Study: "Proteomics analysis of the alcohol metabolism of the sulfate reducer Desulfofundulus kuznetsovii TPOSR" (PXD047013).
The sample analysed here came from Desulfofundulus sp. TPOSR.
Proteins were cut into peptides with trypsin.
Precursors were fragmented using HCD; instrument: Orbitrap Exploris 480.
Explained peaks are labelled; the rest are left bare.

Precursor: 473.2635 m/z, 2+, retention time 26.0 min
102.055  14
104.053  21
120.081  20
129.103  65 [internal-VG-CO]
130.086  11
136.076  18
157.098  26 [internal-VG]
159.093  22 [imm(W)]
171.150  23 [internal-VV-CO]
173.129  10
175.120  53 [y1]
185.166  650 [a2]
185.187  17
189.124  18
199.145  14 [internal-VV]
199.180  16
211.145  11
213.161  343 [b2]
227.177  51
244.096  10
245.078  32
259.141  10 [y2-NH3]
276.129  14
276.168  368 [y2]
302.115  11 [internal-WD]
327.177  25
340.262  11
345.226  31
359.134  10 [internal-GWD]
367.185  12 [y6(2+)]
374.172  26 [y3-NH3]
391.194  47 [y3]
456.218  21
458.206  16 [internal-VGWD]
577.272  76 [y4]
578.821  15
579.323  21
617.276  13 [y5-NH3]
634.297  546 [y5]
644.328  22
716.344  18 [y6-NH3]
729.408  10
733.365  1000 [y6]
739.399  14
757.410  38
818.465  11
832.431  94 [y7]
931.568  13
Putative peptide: LVVGWDTR (0.99)
Share of listed intensity explained: 87%; Neutral mass: 944.512 Da; Cleavage: one end was not made by the enzyme